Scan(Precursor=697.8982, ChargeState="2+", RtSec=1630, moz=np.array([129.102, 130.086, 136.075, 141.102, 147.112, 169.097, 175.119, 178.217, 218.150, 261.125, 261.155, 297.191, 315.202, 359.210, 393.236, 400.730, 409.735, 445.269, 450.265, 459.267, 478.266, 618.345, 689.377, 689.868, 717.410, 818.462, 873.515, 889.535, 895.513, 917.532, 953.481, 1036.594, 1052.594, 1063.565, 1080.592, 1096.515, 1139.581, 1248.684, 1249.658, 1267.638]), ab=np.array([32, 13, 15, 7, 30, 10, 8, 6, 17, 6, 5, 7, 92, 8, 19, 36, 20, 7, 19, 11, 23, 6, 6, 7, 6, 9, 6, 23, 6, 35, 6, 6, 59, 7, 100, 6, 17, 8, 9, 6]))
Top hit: RVHPQVTVYPAK
Reliability: high, 99%
Mods: none | Chemical formula: C64H103N19O16 | Calculated mass: 1393.7830 Da | Error: -0.8 ppm | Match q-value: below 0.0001 | Protein match: HLA class II histocompatibility antigen, DR beta 3 chain (HLA-DRB3, P79483) | Position in protein: 123-134 | Observed mass: 1393.782 Da | Order not fixed by the main ion series: R1-H3, P4-Q5
Peak labels: 129.102 y(1)-H2O; 130.086 y(1)-NH3; 136.075 imm(Y); 141.102 int(PA-CO); 147.112 y(1); 169.097 int(PA); 218.150 y(2); 261.125 int(YP); 297.191 y(3)-H2O; 315.202 y(3); 359.210 b(6)²⁺; 393.236 b(3); 400.730 b(7)-H2O²⁺; 409.735 b(7)²⁺; 450.265 b(8)-H2O²⁺; 459.267 b(8)²⁺; 478.266 y(4); 618.345 b(5); 717.410 b(6); 818.462 b(7); 889.535 a(8); 917.532 b(8); 1052.594 a(9); 1063.565 b(9)-NH3; 1080.592 b(9); 1248.684 b(11)

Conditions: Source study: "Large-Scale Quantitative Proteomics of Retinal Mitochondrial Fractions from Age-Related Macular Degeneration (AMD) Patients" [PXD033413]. Material from Homo sapiens was analysed. Experimental condition: material: retinal pigment epithelium, organelle-enriched fraction; clinical group: early AMD (Minnesota Grading System stage 2). Enzyme used for proteolysis: trypsin. MS instrument: Orbitrap Fusion Lumos.